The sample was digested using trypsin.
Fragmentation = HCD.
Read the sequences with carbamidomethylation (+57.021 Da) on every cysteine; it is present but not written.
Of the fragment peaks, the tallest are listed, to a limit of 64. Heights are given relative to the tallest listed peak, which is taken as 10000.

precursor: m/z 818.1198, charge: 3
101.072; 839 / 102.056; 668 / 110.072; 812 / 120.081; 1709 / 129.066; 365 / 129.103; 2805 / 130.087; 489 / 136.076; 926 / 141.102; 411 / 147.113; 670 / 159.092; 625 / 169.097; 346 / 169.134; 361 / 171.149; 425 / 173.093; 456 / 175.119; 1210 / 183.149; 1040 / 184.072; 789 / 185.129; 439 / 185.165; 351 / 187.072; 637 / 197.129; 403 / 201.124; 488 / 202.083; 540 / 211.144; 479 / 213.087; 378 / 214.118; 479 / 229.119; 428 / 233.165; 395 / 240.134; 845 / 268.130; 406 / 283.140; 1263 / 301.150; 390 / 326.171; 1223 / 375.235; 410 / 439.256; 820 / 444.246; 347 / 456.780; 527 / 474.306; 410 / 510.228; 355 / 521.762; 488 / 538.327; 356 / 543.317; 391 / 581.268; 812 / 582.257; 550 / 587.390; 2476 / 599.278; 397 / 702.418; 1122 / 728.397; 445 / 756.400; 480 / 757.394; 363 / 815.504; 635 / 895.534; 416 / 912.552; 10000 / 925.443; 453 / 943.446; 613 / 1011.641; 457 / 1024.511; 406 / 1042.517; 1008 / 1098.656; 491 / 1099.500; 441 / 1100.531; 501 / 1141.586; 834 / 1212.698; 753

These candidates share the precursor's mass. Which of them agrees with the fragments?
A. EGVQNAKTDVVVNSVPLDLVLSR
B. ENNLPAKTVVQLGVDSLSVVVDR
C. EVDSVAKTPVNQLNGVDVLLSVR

It is A, EGVQNAKTDVVVNSVPLDLVLSR. Matches among the b and y ions: 16 for A, 1 for B and 4 for C.

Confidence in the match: 0.99
What each peak is:
y8: 912.552
y5: 587.390
int VNS-H2O: 283.140
int PLD: 326.171
y1: 175.119
y6: 702.418
int PL-CO: 183.149
b10: 1042.517
Imm-Q: 101.072
b11: 1141.586
int PLDL: 439.256
b6-H2O: 581.268
int NS-H2O: 184.072
y11: 1212.698
a1: 102.056
b2: 187.072
y7: 815.504
b9: 943.446
b6-NH3: 582.257
int NS: 202.083
y8 2+: 456.780
y10: 1098.656
int LS: 201.124
b10 2+: 521.762
int PL: 211.144
int VN: 214.118
b9-H2O: 925.443
int LD: 229.119
y8-NH3: 895.534
y3: 375.235
y4: 474.306
b3-H2O: 268.130
b10-H2O: 1024.511
int VP: 197.129
b6: 599.278
int VNS: 301.150
int VP-CO: 169.134
int PLDLV: 538.327
b5-H2O: 510.228
int KTDV: 444.246